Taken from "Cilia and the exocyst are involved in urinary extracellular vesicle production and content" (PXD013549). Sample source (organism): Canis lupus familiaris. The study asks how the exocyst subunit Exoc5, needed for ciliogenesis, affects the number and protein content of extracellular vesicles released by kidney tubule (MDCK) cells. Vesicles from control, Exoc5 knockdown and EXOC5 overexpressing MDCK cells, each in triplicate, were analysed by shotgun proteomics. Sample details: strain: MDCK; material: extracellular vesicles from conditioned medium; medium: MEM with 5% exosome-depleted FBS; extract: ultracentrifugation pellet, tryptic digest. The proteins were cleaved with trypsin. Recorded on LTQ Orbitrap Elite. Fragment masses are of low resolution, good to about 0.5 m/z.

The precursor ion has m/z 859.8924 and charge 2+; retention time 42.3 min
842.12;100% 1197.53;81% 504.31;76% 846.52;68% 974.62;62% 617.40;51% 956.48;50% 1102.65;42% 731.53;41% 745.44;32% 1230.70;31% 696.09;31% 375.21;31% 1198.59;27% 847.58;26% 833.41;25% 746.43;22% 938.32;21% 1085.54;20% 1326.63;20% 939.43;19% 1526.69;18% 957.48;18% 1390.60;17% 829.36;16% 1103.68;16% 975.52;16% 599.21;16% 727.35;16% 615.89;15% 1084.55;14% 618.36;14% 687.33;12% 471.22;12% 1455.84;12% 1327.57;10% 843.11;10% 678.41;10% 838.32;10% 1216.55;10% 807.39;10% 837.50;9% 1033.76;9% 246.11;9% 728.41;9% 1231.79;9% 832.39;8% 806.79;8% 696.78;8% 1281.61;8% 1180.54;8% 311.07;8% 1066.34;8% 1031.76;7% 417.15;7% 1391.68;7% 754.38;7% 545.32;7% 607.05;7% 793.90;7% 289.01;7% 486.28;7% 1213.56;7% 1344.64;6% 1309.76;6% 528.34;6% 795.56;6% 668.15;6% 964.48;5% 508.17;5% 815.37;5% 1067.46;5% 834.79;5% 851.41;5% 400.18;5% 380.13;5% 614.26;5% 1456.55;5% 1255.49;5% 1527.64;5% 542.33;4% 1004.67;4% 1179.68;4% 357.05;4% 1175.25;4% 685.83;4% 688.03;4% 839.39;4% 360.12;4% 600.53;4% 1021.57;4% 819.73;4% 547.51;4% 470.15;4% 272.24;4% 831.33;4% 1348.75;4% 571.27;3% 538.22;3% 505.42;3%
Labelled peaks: 246.11: y2; 375.21: y3; 471.22: b4-H2O; 486.28: y4-H2O; 504.31: y4; 505.42: y4 13C; 599.21: b5-H2O; 615.89: y10²⁺; 617.40: y5; 618.36: y5 13C; 696.09: y11²⁺; 727.35: b6-H2O; 728.41: b6-H2O 13C; 731.53: y12²⁺; 745.44: y6; 846.52: y7; 847.58: y7 13C; 956.48: b8-H2O; 974.62: y8; 975.52: y8 13C; 1084.55: b9-H2O; 1085.54: b9-NH3; 1102.65: y9; 1103.68: y9 13C; 1197.53: b10-H2O; 1230.70: y10; 1231.79: y10 13C; 1326.63: b11-H2O; 1327.57: b11-H2O 13C; 1344.64: b11; 1390.60: y11; 1391.68: y11 13C; 1526.69: b13-H2O
Interpretation: E[Carbamidomethyl]AAC[Carbamidomethyl]QQQTQIEEAR
Confidence in the match: 0.30
Not ruled out: [Carbamidomethyl]-EAAC[Carbamidomethyl]QQQTQIEEAR (prob. 0.25)
Too few site-determining ions to place the modification firmly.